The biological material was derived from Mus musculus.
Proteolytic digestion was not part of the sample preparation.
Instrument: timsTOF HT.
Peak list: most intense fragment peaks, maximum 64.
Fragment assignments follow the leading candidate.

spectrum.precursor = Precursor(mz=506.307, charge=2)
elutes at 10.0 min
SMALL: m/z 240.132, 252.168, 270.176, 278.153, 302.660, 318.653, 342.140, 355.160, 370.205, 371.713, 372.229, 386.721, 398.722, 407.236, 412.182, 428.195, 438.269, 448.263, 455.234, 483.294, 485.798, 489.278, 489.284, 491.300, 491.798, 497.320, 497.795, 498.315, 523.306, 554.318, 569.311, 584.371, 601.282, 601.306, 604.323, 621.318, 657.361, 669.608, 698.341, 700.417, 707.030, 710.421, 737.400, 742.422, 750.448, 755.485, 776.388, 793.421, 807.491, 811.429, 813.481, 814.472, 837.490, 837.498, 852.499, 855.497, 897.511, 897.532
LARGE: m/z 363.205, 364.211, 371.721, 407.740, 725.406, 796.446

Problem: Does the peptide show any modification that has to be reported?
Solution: No, none to report.

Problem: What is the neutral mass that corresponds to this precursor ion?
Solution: The expression (m/z − 1.00728) × 2 evaluates to 1010.599 Da.

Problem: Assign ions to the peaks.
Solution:
y4: 489.28
y6 +PR: 742.42
y6^2: 371.72
y7 +A: 813.48
y7^2: 407.24
b3 +VVA: 270.18
b7: 750.45
b8 +S: 837.50
y6-NH3: 725.41
y6-NH3^2: 363.21
y7-NH3: 796.45
y7-NH3^2: 398.72
y8-NH3^2: 448.26
b3-H2O: 252.17
parent-NH3^2: 497.80

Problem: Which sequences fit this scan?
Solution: VVAPRLNSR 98%

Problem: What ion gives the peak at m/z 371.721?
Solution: m/z 371.721 is due to y6^2, that is, the last 6 residues (PRLNSR), charge 2+.

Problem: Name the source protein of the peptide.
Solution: Unconventional myosin-Ic (Myo1c, Q9WTI7), residues 1055 to 1063.

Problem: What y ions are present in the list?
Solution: y4, y6 and y7.